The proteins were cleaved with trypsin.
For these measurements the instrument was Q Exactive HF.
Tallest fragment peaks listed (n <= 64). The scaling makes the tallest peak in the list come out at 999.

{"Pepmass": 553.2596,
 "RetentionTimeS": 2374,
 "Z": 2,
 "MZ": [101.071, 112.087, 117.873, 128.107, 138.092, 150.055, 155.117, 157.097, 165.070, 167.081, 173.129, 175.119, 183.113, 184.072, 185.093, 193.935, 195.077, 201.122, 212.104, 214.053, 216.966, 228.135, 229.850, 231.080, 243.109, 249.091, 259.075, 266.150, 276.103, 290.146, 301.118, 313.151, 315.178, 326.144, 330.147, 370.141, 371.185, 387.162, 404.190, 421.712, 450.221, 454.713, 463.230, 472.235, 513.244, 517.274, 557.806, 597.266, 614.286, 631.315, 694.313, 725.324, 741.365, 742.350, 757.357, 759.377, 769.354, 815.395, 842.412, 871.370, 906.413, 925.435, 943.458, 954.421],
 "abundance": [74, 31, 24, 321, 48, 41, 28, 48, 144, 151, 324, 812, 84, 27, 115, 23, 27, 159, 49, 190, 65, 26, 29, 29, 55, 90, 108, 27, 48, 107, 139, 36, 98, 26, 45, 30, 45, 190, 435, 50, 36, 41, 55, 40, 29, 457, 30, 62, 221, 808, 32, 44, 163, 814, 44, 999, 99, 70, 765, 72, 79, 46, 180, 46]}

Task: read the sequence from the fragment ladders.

Charge 2+ and m/z 553.2596 put the neutral mass of the precursor at 1104.505 Da.

Take water plus a proton (19.018) as the start and read the y series from the C-terminus:
y1 175.119: +156.101 = R
y2 290.146: +115.027 = D
y3 404.190: +114.044 = N
y4 517.274: +113.084 = L/I
y5 631.315: +114.041 = N
y6 759.377: +128.062 = Q
y7 906.413: +147.036 = M(+15.99)
MH+ - last y ion: 199.10 = a gap, perhaps A + Q

The steps fix [199.10 Da]M(ox)QNLNDR, where a mass stands for residues that they leave open. Any L could be I.

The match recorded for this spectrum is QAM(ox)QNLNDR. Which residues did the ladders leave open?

- QA: calculated 199.096, observed 199.10
Total: 1104.498 Da calculated, 1104.505 Da from the precursor.

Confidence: very likely
Ions assigned: a1+ (101.071), immonium R-NH3 (112.087), y1+ (175.119), NL internal (228.135), QN internal (243.109), M(ox)Q internal (276.103), y2+ (290.146), y6-H2O++ (371.185), y3-NH3+ (387.162), y3+ (404.190), y4+ (517.274), y5-NH3+ (614.286), y5+ (631.315), y6-H2O+ (741.365), y6-NH3+ (742.350), y6+ (759.377), y7-CH4SO+ (842.412), y7+ (906.413)